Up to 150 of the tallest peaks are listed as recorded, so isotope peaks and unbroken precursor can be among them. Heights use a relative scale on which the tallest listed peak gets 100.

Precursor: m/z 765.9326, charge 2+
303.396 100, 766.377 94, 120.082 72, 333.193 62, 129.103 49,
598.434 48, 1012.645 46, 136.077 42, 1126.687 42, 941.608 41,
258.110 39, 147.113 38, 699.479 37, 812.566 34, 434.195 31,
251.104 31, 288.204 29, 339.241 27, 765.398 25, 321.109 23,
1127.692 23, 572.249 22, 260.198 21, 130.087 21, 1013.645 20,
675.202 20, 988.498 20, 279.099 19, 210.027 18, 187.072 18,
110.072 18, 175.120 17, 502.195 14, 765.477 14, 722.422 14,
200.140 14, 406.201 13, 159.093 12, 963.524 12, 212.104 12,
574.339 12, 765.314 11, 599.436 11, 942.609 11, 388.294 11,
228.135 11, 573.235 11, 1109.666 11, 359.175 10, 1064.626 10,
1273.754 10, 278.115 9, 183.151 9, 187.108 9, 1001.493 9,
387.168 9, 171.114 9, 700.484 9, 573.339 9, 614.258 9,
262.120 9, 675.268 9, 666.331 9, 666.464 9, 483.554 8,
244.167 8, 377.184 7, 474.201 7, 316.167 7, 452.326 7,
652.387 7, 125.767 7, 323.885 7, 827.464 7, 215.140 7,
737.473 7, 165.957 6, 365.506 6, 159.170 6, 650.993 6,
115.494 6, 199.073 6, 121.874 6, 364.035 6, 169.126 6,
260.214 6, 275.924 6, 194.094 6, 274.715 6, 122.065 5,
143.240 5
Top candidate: EGAFNAEITPIKLK (99%)
PTMs: none
Monoisotopic mass: 1529.8453 Da
Intensity explained: 42%
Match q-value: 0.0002
Protein: HL08109p (Acaa, Q9VL70)
Order not shown by the fragments: E1-G2, P10-I11
Annotation: 147.113 (y1), 260.198 (y2), 388.294 (y3), 598.434 (y5), 699.479 (y6), 812.566 (y7), 941.608 (y8), 1012.645 (y9), 1126.687 (y10), 1273.754 (y11), 187.072 (b2), 258.110 (b3), 129.103 (y1-H2O), 130.087 (y1-NH3), 1109.666 (y10-NH3), 387.168 (b4-H2O), 502.195 (b5-NH3), 572.249 (b6-H2O), 573.235 (b6-NH3), 339.241 (PIK internal), 452.326 (PIKL internal), 120.082 (Imm-F), 599.436 (y5 13C), 700.484 (y6 13C), 942.609 (y8 13C), 1013.645 (y9 13C), 1127.692 (y10 13C)

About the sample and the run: The sample was sourced from Drosophila melanogaster. For digestion, trypsin was used. Fragmentation type: HCD.